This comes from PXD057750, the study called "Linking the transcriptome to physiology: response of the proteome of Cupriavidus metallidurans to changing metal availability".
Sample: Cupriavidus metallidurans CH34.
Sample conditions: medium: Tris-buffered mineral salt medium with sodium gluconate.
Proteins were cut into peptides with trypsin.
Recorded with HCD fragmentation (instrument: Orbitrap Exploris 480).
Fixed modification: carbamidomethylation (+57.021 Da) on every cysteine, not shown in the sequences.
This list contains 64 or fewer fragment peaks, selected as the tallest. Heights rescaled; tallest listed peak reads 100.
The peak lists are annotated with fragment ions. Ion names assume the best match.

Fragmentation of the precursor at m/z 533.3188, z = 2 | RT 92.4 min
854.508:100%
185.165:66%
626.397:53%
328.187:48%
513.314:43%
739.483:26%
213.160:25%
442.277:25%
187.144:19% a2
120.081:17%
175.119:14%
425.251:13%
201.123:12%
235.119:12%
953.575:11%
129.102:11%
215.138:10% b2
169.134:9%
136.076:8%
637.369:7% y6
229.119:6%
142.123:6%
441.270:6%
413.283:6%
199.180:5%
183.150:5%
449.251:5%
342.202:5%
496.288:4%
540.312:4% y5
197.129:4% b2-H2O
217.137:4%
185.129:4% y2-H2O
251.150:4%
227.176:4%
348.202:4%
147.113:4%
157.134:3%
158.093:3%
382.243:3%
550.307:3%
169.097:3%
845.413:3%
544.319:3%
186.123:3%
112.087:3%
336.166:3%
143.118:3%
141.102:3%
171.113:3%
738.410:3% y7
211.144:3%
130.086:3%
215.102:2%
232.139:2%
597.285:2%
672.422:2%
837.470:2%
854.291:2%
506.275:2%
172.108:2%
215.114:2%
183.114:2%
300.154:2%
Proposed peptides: {"ITITPHISAL": 0.60, "another sequence or form": 0.40}
Precursor neutral mass: 1064.623 Da